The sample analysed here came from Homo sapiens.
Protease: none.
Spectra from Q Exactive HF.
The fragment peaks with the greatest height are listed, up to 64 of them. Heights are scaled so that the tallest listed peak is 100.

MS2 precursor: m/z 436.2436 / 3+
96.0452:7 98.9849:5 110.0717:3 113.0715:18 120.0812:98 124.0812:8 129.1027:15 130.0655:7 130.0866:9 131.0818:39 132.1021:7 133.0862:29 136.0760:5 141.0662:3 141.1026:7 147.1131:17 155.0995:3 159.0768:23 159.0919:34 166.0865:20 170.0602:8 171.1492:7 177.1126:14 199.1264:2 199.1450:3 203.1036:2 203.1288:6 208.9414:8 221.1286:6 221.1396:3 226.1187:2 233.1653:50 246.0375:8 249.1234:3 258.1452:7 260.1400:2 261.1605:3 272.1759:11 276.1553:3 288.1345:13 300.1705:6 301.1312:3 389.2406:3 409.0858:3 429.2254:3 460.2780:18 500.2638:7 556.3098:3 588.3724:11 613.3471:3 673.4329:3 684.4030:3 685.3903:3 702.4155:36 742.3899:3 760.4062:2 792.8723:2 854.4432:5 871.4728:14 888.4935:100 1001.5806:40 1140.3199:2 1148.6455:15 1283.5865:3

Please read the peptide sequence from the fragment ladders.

The precursor sits at m/z 436.2436 with charge 3+, so the neutral mass is 1305.709 Da.

From a start of water plus a proton (19.018), the y ions read from the C-terminal end:
y1 147.1131: +128.0953 = K
y2 276.1553: +129.0422 = E
y3 389.2406: +113.0853 = L/I
y4 460.2780: +71.0374 = A
y5 588.3724: +128.0944 = K
y6 702.4155: +114.0431 = N
y7 888.4935: +186.0780 = W
y8 1001.5806: +113.0871 = L/I
y9 1148.6455: +147.0649 = F
Interval from the last y ion to the full peptide (MH+): 158.07 = a gap (could be A + S, or G + T, in either order)

Together the steps give <158.07>FLWNKALEK, with each open stretch written as its mass. Each L may be isoleucine.

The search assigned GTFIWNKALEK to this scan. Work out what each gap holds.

- GT: calculated 158.069, observed 158.07
The whole peptide comes to 1305.708 Da, against 1305.709 measured.

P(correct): 99%
Fragment annotation: y7 (888.4935), Imm-F (120.0812), internal FI-CO (233.1653), y8 (1001.5806), a2 (131.0818), y6 (702.4155), Imm-W (159.0919), b2 (159.0768), y4 (460.2780), y1 (147.1131), y9 (1148.6455), y1-H2O (129.1027), y7-NH3 (871.4728), b3-H2O (288.1345), y5 (588.3724), internal IW-CO (272.1759), y1-NH3 (130.0866), y2-H2O (258.1452), internal WNKA (500.2638), internal TF-CO (221.1286), internal IW (300.1705), internal FI (261.1605), y3 (389.2406), b2-H2O (141.0662), internal WNK (429.2254), internal TF (249.1234), y2 (276.1553), y6-NH3 (685.3903), y6-H2O (684.4030), internal WN (301.1312)